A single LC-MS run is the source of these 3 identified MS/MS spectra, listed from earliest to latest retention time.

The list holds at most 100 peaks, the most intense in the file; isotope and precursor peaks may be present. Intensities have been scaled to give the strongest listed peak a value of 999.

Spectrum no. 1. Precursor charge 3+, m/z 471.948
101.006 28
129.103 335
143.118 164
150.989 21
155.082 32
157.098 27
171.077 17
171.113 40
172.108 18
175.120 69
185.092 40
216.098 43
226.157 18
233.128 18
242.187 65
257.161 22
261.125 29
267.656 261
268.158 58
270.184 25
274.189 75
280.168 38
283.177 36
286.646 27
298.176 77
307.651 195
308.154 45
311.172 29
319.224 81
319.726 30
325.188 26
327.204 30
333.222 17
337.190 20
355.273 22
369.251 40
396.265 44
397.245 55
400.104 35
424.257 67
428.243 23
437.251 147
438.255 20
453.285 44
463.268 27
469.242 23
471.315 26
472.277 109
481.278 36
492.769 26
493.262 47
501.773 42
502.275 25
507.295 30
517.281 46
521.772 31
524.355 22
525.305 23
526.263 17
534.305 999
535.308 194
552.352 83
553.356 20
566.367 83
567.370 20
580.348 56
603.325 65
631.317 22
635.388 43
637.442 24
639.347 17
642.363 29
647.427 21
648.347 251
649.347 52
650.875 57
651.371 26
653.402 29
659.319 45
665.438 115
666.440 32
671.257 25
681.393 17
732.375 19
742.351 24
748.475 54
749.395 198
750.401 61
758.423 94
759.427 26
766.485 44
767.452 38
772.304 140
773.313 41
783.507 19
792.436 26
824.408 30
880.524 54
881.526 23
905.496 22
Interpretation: IKLGPGVTNPYVR 99%
Calculated mass: 1412.8140 Da; Explained intensity: 66%; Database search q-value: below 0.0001; Species: Methanococcus maripaludis
Ion assignments: 175.120: y1 | 274.189: y2 | 437.251: y3 | 534.305: y4 | 267.656: y4++ | 648.347: y5 | 749.395: y6 | 905.496: y8 | 501.773: y9++ | 650.875: y12++ | 242.187: b2 | 355.273: b3 | 566.367: b6 | 665.438: b7 | 333.222: b7++ | 766.485: b8 | 880.524: b9 | 257.161: y2-NH3 | 517.281: y4-NH3 | 631.317: y5-NH3 | 732.375: y6-NH3 | 492.769: y9-H2O++ | 493.262: y9-NH3++ | 521.772: y10-NH3++ | 642.363: y12-NH3++ | 647.427: b7-H2O | 748.475: b8-H2O | 637.442: a7 | 129.103: internal GV-CO | 143.118: internal LG-CO | 155.082: internal GP | 157.098: internal GV | 171.113: internal LG | 216.098: internal TN | 233.128: internal PY-CO | 261.125: internal PY | 311.172: internal GPGV | 325.188: internal LGPG | 396.265: internal KLGP | 469.242: internal PGVTN | 268.158: y4++ M+1 | 438.255: y3 M+1 | 502.275: y9++ M+1 | 535.308: y4 M+1 | 567.370: b6 M+1 | 649.347: y5 M+1 | 651.371: y12++ M+1 | 666.440: b7 M+1 | 750.401: y6 M+1 | 881.526: b9 M+1

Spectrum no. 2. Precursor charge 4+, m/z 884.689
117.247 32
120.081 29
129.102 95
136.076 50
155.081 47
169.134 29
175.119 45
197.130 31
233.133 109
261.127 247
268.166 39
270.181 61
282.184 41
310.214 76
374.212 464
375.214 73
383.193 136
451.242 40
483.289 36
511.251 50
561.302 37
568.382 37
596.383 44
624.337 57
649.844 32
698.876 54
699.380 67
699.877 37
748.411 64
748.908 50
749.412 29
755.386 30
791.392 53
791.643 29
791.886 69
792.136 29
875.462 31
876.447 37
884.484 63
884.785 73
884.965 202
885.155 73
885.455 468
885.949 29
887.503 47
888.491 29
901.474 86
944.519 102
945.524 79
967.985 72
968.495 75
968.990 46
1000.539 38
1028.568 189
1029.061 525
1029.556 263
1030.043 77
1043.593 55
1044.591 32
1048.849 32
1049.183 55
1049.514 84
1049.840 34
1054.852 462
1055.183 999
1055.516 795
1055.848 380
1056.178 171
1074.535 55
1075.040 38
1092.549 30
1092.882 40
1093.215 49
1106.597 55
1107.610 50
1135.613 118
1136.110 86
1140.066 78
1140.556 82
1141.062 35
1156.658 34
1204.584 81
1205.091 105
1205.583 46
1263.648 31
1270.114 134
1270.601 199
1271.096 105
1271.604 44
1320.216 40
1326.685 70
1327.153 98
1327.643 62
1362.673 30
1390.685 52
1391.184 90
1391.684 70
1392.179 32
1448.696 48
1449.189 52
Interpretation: M(ox)LIPGLDGAIMEMNVGEERELDLTAENAFGKR 90%
Calculated mass: 3534.7157 Da; Explained intensity: 50%; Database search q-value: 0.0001; Species: Methanococcus maripaludis
Ion assignments: 175.119: y1 | 1106.597: y10 | 967.985: y17++ | 1074.535: y19++ | 1140.066: y20++ | 1204.584: y21++ | 1270.114: y22++ | 1390.685: y25++ | 1054.852: y29+++ | 791.392: y29++++ | 1092.549: y30+++ | 261.127: b2 | 374.212: b3 | 197.130: b2-CH4SO | 310.214: b3-CH4SO | 233.133: a2 | 268.166: internal IPG | 383.193: internal PGLD | 511.251: internal PGLDGA | 120.081: imm(F) | 375.214: b3 M+1 | 791.643: y29++++ M+1 | 968.495: y17++ M+1 | 968.990: y17++ M+2 | 1055.183: y29+++ M+1 | 1055.516: y29+++ M+2 | 1055.848: y29+++ M+3 | 1075.040: y19++ M+1 | 1092.882: y30+++ M+1 | 1093.215: y30+++ M+2 | 1205.091: y21++ M+1 | 1205.583: y21++ M+2 | 1391.184: y25++ M+1 | 1391.684: y25++ M+2 | 1392.179: y25++ M+3

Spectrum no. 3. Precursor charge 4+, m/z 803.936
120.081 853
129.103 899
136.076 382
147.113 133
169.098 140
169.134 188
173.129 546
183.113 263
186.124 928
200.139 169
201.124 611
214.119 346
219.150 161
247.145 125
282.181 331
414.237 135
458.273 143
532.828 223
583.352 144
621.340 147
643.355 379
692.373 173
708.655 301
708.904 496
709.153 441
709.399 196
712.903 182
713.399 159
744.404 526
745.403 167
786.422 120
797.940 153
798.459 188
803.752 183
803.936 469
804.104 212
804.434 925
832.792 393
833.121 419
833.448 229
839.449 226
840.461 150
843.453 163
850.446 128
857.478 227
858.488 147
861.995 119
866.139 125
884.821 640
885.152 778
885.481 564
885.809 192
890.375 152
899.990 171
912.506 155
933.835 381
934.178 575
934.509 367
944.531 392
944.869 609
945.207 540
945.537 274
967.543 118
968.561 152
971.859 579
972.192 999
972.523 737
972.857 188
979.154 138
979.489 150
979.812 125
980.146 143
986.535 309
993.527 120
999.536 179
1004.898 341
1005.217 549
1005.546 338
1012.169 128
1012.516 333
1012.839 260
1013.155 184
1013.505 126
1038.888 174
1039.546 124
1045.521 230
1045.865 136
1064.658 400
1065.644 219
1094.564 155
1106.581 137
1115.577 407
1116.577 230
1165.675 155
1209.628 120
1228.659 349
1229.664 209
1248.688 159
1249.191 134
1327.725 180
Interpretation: VTVNFGVGEAGDRLTIGAKVIEELTGQSPVR 90%
Calculated mass: 3211.7201 Da; Explained intensity: 51%; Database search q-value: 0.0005; Species: Methanococcus maripaludis
Ion assignments: 186.124: y3++ | 458.273: y4 | 643.355: y6 | 744.404: y7 | 857.478: y8 | 986.535: y9 | 1115.577: y10 | 1228.659: y11 | 1327.725: y12 | 1248.688: y24++ | 832.792: y24+++ | 884.821: y26+++ | 933.835: y27+++ | 971.859: y28+++ | 1004.898: y29+++ | 201.124: b2 | 414.237: b4 | 183.113: b2-H2O | 282.181: b3-H2O | 1013.505: b11-H2O | 173.129: a2 | 803.936: p++++ | 214.119: internal GVG | 120.081: imm(F) | 745.403: y7 M+1 | 833.121: y24+++ M+1 | 858.488: y8 M+1 | 885.152: y26+++ M+1 | 885.481: y26+++ M+2 | 885.809: y26+++ M+3 | 934.178: y27+++ M+1 | 934.509: y27+++ M+2 | 972.192: y28+++ M+1 | 972.523: y28+++ M+2 | 972.857: y28+++ M+3 | 1116.577: y10 M+1 | 1229.664: y11 M+1 | 1249.191: y24++ M+1

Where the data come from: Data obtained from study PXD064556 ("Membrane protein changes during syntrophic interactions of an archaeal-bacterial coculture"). Species in the dataset: Nitratidesulfovibrio vulgaris str. Hildenborough and Methanococcus maripaludis S2. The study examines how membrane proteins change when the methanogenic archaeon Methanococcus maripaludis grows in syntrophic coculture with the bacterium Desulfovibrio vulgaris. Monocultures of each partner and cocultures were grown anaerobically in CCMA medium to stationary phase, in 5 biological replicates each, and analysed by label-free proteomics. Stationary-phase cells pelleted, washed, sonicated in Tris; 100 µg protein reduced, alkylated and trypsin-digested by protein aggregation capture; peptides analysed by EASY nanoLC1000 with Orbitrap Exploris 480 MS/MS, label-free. The sample: treatment: monoculture; material: whole cells; medium: CCMA medium, anaerobic, 37 °C; time: stationary phase. enzyme=trypsin. How were the spectra acquired? On Orbitrap Exploris 480, using HCD.